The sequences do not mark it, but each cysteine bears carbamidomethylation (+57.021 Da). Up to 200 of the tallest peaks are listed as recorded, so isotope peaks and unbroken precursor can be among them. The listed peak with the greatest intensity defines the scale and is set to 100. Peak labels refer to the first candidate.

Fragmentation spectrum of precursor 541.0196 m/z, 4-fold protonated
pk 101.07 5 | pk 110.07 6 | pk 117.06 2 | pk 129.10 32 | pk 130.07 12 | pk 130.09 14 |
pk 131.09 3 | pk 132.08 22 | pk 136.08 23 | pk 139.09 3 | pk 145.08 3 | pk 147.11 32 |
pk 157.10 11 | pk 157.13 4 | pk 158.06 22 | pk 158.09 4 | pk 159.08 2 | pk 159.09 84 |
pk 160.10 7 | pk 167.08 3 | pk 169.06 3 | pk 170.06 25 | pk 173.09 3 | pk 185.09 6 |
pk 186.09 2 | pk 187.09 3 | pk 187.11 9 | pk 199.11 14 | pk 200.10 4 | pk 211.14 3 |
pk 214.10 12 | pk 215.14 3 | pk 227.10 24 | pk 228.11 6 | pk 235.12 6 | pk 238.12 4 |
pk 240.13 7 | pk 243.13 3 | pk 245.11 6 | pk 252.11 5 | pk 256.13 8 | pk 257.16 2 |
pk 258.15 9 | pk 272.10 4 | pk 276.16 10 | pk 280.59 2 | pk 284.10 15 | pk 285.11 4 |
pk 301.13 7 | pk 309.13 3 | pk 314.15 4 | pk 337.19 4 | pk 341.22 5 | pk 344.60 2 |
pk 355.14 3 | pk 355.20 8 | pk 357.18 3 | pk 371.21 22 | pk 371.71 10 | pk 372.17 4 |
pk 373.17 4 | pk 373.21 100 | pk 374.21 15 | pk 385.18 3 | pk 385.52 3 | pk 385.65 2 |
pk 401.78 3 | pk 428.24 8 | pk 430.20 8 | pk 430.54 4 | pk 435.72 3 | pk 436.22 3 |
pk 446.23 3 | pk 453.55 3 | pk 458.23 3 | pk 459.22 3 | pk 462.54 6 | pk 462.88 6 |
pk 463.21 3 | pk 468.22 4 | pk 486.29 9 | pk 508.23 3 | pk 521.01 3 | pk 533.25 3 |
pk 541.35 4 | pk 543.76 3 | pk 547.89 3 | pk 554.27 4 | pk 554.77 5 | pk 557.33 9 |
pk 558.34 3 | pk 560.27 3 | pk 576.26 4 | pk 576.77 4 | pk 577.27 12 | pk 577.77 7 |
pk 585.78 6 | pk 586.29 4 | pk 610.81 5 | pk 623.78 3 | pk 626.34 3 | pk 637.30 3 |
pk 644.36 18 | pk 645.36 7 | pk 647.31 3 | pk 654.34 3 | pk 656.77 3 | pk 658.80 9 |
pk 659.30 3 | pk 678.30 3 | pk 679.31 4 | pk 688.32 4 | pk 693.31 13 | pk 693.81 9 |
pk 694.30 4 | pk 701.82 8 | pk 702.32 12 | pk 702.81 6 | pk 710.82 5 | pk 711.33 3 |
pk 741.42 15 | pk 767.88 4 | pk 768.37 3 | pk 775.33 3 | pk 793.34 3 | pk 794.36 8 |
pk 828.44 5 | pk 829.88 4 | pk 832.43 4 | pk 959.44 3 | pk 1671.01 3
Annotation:
147.11  y1
276.16  y2
373.21  y3
187.11  y3++
486.29  y4
557.33  y5
644.36  y6
741.42  y7
371.21  y7++
828.44  y8
301.13  b2
372.17  b3
585.78  b10++
710.82  b12++
129.10  y1-H2O
130.09  y1-NH3
258.15  y2-H2O
355.20  y3-H2O
626.34  y6-H2O
284.10  b2-NH3
355.14  b3-NH3
959.44  b8-NH3
576.77  b10-H2O++
577.27  b10-NH3++
658.80  b11-NH3++
701.82  b12-H2O++
702.32  b12-NH3++
794.36  b14-NH3++
829.88  b15-NH3++
157.10  internal SP-CO
158.09  internal NA-CO
167.08  internal SP-H2O
185.09  internal SP
186.09  internal NA
199.11  internal PE-CO
200.10  internal AQ
211.14  internal LP
227.10  internal PE
235.12  internal PH
238.12  internal PSA-H2O
252.11  internal HN
256.13  internal PSA
257.16  internal QK
309.13  internal NHG
314.15  internal NAQ
101.07  imm. Q
110.07  imm. H
136.08  imm. Y
159.09  imm. W
131.09  y1-NH3 iso1
160.10  imm. W iso1
228.11  internal PE iso1
285.11  b2-NH3 iso1
371.71  y7++ iso1
374.21  y3 iso1
558.34  y5 iso1
577.77  b10-NH3++ iso1
645.36  y6 iso1
Peptide: WNAQKPHNHGYSPSALPEK - 99%
Modified residues: none
Molecular formula: C97H141N29O28
Calculated monoisotopic mass: 2160.0501 Da
Precursor mass error: -0.4 ppm
Explained intensity: 66%
Bond coverage: 11 of 18
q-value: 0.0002
Organism: Salmo salar

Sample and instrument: Sample species: Salmo salar. Sample conditions: material: blood serum. Cleaved with trypsin. Fragmentation was carried out by HCD, with Q Exactive as the instrument.